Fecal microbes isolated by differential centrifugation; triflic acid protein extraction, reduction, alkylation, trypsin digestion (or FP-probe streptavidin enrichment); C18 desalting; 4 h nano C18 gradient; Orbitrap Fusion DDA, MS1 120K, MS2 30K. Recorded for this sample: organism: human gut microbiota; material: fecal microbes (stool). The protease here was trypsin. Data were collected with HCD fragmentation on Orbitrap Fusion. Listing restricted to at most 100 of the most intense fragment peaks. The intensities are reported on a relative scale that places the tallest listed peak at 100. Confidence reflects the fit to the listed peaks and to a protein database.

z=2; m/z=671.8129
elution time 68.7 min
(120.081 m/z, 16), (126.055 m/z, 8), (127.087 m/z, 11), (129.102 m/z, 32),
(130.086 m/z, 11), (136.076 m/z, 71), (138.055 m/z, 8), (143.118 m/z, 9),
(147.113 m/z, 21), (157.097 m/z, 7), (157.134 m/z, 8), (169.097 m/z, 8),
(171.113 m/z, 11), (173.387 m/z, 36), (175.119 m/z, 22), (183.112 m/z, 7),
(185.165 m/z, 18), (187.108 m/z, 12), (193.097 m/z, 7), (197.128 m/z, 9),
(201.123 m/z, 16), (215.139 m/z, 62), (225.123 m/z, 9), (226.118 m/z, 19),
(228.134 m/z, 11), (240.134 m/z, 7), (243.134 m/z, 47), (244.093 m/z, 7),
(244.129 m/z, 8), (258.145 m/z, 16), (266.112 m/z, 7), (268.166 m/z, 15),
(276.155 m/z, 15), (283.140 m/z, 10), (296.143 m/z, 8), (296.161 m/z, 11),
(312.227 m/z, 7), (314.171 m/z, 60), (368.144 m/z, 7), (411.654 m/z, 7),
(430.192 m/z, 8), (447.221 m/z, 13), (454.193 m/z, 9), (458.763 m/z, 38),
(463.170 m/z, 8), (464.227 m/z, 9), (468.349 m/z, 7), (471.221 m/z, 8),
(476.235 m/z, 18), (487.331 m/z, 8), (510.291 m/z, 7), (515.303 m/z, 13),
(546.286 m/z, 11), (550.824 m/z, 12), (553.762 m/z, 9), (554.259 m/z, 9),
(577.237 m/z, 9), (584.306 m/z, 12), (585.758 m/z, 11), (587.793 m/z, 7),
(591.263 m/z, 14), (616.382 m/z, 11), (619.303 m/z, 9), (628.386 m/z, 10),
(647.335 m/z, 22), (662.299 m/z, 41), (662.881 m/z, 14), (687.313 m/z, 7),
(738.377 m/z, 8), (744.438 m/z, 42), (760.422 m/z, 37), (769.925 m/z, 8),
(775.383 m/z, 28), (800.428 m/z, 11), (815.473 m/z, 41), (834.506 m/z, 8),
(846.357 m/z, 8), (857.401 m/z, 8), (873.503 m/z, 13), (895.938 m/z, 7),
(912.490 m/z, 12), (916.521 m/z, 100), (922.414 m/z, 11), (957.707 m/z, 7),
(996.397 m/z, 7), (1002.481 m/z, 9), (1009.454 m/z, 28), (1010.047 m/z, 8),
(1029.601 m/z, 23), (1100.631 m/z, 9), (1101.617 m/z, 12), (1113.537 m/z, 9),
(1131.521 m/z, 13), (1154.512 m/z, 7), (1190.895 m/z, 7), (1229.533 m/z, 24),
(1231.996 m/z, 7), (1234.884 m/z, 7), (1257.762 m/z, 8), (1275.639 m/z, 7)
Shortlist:
  IGYSM[Oxidation]IADAEEK	high
Mass error: -0.7 ppm
Matched intensity: 23%
Backbone bonds with an ion: 10 of 11
Matched peaks: 129.10 is y1-H2O, 130.09 is y1-NH3, 136.08 is Y immonium, 143.12 is a2, 147.11 is y1, 171.11 is b2, 258.15 is y2-H2O, 276.16 is y2, 476.24 is y4, 591.26 is y5, 662.30 is y6, 775.38 is y7, 922.41 is y8, 1009.45 is y9, 1154.51 is y10-H2O, 1229.53 is y11